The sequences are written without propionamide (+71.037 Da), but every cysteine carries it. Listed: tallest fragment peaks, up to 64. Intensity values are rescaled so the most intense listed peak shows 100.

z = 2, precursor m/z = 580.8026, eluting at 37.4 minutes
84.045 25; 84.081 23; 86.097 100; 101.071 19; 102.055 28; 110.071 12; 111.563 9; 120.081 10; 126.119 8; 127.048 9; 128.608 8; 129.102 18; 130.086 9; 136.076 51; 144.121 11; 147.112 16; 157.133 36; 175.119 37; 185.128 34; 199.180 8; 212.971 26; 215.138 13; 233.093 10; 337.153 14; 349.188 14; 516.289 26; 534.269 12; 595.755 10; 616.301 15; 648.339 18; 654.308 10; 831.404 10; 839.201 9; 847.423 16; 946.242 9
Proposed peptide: LAEAQGEIAMK (confidence 98%)
Chemical formula: C49H85N13O17S; Precursor mass error: -0.1 ppm; Intensity explained: 52%; Cleavages seen: 5 of 10; Protein: Iron-sulfur cluster co-chaperone protein HscB (HSCB, A6QLM8); Residues: 172-182; Species: Bos taurus; Measured neutral mass: 1159.591 Da; Residues whose order the peaks leave open: L1-A2, A4-Q5, G6-I8, A9-M10
Peak annotations:
mz,ion
84.045,immonium E-H2O
84.081,immonium K-NH3
86.097,immonium L/I
101.071,immonium Q
102.055,immonium E
129.102,y1-H2O+
130.086,y1-NH3+
147.112,y1+
157.133,a2+
185.128,b2+
349.188,y3+
648.339,y6+
847.423,y8+

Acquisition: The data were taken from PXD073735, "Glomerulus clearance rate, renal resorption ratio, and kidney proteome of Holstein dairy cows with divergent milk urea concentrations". Source organism: Bos taurus. The sample: strain: German Holstein; material: kidney cortex and medulla; medium: total mixed ration, 15% crude protein. Cleavage enzyme: trypsin. What were the spectra measured on? Q Exactive HF.